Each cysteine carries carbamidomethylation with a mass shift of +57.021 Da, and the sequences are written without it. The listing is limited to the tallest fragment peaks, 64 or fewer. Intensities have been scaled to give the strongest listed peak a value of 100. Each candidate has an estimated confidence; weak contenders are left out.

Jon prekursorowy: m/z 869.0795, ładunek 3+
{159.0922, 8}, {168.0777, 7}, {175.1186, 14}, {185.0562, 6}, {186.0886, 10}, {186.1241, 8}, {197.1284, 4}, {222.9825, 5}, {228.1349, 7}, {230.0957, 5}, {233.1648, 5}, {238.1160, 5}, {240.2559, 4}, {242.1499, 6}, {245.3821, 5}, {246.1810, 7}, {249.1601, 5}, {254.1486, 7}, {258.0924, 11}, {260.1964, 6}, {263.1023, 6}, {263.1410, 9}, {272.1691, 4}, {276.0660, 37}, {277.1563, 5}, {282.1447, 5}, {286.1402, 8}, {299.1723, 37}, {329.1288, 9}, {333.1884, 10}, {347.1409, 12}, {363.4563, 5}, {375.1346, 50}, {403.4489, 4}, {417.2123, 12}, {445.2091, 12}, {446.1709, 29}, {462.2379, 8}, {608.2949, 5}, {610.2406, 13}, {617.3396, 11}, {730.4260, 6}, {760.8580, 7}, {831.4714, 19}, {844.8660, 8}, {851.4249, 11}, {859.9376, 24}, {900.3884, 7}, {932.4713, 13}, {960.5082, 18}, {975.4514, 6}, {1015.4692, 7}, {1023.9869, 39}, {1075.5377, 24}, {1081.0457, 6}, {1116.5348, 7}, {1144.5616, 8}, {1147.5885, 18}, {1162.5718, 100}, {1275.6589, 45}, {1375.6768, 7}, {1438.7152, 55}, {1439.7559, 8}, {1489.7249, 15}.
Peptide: CDVALPCATQNEVSKEDAQ[Deamidated]ELVK (0.90)
Modified residues: deamidation on Q19; Chemical formula: C107H177N29O42S2; Calculated mass: 2604.2047 Da; Backbone bonds with an ion: 12 of 22; Residues the ladder does not order: C1-D2, C7-A8, T9-Q10, E12-V13, S14-K15, E16-A18, Q19-L21, V22-K23
Ions assigned:
y2+: 246.1810
b2+: 276.0660
int(DVA): 286.1402
int(PCA): 329.1288
a3+: 347.1409
b3+: 375.1346
b4+: 446.1709
y5+: 617.3396
y15-NH3++: 851.4249
y15++: 859.9376
y8+: 932.4713
y17++: 975.4514
y18-NH3++: 1015.4692
y18++: 1023.9869
y10+: 1147.5885
y12+: 1375.6768
y13+: 1489.7249

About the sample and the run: The sample was digested using trypsin. Note that the instrument was Orbitrap Fusion Lumos.